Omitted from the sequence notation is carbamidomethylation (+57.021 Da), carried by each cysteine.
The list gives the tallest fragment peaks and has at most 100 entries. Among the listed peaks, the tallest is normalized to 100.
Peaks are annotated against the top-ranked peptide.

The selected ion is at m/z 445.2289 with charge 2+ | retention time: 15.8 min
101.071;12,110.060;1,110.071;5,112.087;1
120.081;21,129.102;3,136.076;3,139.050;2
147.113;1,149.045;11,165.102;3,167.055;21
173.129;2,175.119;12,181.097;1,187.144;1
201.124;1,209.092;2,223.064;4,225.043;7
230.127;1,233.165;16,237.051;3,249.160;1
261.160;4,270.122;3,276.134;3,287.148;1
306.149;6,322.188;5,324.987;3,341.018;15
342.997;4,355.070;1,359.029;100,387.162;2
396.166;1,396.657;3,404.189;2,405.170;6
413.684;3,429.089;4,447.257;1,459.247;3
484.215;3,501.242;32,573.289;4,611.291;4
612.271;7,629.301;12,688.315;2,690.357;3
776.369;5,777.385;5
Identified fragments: 101.071 (Imm-Q), 112.087 (Imm-R-NH3), 120.081 (Imm-F), 175.119 (y(1)), 233.165 (a(2)), 261.160 (b(2)), 306.149 (y(5)-H2O++), 387.162 (y(3)-NH3), 404.189 (y(3)), 484.215 (y(4)-NH3), 501.242 (y(4)), 611.291 (y(5)-H2O), 612.271 (y(5)-NH3), 629.301 (y(5)), 776.369 (y(6))
Peptide call: LFQPNDR 99%
Molecular formula: C39H60N12O12 | Theoretical neutral mass: 888.4454 Da | Mass error: -2.4 ppm | From protein: Complement factor I (Cfi, Q61129) | Position in protein: 480-486 | Organism: Mus musculus | Order taken from the database: N5-D6

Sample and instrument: Taxonomy: Mus musculus. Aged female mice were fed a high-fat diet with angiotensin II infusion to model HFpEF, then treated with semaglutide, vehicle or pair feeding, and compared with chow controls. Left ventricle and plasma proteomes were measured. Sample details: material: blood plasma. Proteolysis was carried out with trypsin. Peptide fragmentation: HCD.